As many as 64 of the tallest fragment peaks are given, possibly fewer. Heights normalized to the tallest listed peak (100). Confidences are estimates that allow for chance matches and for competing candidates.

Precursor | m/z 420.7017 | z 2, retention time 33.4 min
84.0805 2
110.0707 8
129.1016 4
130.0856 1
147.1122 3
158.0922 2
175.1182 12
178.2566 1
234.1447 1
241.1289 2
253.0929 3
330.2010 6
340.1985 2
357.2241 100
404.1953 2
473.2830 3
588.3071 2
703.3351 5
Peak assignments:
175.1182 y1 +R
473.2830 y4 +IAN
588.3071 y5 +D
703.3351 y6 +D
253.0929 b2 +HD
158.0922 y1-NH3
110.0707 immonium H
Ranked matches:
- HDDIANR (confident)
Mods: none
Formula: C33H53N13O13
Calculated mass: 839.3886 Da
Matched intensity: 21%
Bonds covered: 4 of 6

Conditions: Sample details: organism: Saccharomyces cerevisiae. The sample was digested using trypsin. Spectra were acquired by HCD fragmentation.